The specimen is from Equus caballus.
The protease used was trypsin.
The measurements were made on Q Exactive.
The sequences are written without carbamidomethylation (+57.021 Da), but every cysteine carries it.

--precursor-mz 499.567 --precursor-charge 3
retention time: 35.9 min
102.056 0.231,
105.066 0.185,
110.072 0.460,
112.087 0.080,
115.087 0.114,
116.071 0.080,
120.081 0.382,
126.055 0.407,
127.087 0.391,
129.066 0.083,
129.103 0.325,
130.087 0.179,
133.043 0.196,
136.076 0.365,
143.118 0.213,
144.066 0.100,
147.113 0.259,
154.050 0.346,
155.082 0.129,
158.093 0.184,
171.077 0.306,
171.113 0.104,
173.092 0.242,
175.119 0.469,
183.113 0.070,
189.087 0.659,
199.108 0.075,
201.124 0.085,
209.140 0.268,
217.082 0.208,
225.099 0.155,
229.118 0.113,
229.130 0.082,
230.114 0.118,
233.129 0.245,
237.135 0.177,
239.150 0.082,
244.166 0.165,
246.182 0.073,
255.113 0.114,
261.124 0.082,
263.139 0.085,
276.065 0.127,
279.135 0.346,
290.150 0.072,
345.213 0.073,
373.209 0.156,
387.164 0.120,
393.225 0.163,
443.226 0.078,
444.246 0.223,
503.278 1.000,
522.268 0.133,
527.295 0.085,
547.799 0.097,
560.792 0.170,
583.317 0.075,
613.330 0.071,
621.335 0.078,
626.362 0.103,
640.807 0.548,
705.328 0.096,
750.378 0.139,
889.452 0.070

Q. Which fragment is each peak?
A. 102.056 is immonium E | 112.087 is immonium R-NH3 | 120.081 is immonium F | 133.043 is immonium C(cam) | 158.093 is y1-NH3 | 175.119 is y1 | 189.087 is a2 | 217.082 is b2 | 229.130 is y2-NH3 | 393.225 is y3 | 503.278 is y8++ | 522.268 is y4 | 560.792 is y9++ | 621.335 is y5 | 640.807 is y10++ | 705.328 is y11++ | 750.378 is y6 | 889.452 is y7-NH3

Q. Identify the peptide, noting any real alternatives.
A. SECDVREVEFAR - 0.99